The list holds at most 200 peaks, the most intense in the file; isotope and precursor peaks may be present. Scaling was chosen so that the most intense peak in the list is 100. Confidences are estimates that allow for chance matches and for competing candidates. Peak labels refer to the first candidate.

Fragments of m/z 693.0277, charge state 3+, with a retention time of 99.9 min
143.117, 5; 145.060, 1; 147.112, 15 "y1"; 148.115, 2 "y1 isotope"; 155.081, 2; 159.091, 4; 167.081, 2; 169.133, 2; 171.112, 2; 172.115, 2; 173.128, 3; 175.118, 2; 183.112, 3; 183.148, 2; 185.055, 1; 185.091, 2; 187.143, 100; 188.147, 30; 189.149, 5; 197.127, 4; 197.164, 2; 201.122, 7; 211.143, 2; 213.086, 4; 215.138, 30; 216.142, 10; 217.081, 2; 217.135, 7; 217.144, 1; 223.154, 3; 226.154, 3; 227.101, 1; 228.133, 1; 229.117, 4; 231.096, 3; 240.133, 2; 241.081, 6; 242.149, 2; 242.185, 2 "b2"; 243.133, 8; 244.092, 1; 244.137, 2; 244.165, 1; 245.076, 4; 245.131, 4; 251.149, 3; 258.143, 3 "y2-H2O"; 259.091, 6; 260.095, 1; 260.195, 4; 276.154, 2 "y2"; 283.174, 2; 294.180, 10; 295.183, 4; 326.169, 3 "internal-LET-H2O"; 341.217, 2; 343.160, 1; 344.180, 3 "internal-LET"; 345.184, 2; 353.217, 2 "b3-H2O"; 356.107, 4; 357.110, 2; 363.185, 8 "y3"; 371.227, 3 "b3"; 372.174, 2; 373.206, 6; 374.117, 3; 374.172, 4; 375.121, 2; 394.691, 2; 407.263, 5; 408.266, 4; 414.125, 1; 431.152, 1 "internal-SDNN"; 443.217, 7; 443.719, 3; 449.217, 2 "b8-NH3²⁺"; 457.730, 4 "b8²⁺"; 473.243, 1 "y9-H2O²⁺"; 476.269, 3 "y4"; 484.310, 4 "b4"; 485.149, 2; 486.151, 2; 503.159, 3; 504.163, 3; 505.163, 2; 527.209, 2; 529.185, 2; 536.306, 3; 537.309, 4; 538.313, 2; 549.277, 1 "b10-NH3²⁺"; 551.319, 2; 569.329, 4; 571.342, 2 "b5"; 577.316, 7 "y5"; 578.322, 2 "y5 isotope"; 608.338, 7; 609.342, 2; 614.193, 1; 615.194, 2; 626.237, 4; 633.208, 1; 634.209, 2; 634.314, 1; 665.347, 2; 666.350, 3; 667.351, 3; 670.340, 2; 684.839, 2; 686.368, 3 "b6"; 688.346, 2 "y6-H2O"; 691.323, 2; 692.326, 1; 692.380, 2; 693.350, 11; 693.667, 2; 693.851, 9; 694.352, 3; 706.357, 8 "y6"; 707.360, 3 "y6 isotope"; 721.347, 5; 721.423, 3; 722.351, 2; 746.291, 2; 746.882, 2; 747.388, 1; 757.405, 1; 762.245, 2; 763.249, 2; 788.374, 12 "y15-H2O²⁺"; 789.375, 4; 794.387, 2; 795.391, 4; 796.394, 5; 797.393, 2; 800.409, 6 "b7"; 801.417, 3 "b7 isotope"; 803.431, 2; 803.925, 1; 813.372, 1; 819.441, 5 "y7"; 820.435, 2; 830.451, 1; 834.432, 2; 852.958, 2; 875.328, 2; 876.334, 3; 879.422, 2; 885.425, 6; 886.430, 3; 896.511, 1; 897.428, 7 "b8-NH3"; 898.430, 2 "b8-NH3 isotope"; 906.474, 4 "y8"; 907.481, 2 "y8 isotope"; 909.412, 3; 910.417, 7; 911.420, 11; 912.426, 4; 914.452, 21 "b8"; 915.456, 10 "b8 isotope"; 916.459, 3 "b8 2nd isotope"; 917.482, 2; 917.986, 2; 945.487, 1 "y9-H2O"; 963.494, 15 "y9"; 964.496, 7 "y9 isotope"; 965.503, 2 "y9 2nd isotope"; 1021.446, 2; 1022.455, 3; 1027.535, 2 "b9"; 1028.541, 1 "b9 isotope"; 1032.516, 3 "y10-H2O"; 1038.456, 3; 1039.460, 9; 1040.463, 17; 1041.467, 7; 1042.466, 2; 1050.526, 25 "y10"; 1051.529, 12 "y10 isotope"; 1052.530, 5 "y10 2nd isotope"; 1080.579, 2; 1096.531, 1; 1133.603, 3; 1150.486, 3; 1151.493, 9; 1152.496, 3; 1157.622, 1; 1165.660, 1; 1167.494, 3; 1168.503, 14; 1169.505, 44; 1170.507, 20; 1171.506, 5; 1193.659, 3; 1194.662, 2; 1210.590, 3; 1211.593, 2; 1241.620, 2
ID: KLELSDNNLSGSLETLSEK, 0.99
Bond coverage: 17 of 18 | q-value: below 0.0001

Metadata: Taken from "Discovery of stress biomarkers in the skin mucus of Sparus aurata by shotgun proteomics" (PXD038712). Sample origin: Sparus aurata. Proteins were subjected to digestion with trypsin. Mass spectrometer used: Q Exactive.